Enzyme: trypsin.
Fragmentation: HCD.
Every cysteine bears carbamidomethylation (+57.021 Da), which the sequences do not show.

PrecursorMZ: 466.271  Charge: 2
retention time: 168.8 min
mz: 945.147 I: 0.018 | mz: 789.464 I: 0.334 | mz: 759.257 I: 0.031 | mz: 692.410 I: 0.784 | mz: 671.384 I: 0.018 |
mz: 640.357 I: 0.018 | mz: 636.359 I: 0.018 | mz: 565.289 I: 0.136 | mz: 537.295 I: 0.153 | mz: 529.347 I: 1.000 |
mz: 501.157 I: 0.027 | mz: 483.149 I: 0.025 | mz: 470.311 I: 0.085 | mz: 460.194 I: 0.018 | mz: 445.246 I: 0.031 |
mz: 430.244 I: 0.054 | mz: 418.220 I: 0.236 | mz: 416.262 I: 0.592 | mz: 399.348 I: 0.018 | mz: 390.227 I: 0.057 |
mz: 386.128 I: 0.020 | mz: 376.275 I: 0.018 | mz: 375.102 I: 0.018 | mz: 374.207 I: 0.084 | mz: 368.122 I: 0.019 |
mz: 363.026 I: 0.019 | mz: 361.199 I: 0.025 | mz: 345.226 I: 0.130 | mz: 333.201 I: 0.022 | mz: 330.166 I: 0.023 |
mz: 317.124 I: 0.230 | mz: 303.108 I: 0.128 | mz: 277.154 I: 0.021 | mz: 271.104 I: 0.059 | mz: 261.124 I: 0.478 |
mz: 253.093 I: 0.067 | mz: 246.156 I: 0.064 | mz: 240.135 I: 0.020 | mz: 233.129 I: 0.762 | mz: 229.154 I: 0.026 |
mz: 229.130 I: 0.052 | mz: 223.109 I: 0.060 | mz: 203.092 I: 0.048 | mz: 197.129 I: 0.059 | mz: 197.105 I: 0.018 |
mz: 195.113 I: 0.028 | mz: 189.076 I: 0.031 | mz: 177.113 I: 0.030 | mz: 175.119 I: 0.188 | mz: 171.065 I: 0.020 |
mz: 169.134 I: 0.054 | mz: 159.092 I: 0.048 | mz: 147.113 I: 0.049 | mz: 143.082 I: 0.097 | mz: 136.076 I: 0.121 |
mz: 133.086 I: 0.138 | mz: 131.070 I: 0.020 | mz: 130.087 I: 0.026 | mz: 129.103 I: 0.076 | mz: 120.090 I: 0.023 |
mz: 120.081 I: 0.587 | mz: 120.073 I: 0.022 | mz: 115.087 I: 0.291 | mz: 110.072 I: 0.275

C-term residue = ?
Arginine, i.e. R.

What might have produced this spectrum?
1. [+43.0058]-VPYLAVAR 0.99

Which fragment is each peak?
ion	m/z
y1	175.119
y2	246.156
y3	345.226
y4	416.262
y5	529.347
y6	692.410
y7	789.464
b1	143.082
b2	240.135
y2-NH3	229.130
a1	115.087
PY-CO internal	233.129
PY internal	261.124
YL internal	277.154
PYL internal	374.207
PYLA internal	445.246
imm. Y	136.076

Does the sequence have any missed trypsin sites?
Zero missed sites.

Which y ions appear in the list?
y1, y2, y3, y4, y5, y6 and y7.